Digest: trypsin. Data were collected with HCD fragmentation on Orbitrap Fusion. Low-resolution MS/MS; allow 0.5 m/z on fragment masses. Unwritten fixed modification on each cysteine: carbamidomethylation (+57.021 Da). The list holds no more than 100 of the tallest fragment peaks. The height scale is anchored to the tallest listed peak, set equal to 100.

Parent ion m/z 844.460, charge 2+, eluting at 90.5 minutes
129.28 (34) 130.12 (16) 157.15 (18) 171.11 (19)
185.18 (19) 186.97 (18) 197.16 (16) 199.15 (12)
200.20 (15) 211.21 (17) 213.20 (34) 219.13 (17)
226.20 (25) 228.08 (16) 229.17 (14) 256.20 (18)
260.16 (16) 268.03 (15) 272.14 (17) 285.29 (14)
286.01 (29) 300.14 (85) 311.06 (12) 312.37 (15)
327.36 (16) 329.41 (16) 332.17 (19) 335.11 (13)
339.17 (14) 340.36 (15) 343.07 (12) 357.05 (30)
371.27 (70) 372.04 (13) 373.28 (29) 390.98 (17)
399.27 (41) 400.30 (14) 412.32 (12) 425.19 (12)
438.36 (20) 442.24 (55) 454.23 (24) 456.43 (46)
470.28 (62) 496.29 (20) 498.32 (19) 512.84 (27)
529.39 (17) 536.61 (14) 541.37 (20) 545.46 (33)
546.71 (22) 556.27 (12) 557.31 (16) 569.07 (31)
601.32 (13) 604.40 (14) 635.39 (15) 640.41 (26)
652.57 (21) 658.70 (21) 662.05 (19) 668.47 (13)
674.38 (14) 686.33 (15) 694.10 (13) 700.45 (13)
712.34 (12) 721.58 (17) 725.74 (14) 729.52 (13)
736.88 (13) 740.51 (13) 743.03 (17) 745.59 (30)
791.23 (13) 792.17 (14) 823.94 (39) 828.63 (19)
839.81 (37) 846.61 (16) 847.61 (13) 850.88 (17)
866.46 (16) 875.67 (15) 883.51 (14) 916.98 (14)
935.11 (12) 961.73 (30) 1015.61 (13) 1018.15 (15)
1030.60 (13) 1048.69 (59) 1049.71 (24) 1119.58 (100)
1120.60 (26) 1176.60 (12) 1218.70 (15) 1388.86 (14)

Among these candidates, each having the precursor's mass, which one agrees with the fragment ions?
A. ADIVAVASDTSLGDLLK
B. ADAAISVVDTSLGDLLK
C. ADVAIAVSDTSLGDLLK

A - ADIVAVASDTSLGDLLK.

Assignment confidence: 0.99
Fragment annotation: y11+ at 1119.58; b3+ at 300.14; a4+ at 371.27; b5+ at 470.28; y10+ at 1048.69; a5+ at 442.24; b4+ at 399.27; y1-H2O+ at 129.28; y5+ at 545.46; b6+ at 569.07; y9+ at 961.73; y7+ at 745.59; y3+ at 373.28; y11+ M+1 at 1120.60; b7+ at 640.41; y10+ M+1 at 1049.71; a6+ at 541.37; b2+ at 186.97; a3+ at 272.14; y2+ at 260.16; y8+ at 846.61; y12+ at 1218.70; b4+ M+1 at 400.30; y14+ at 1388.86; b11+ or y10-H2O+ at 1030.60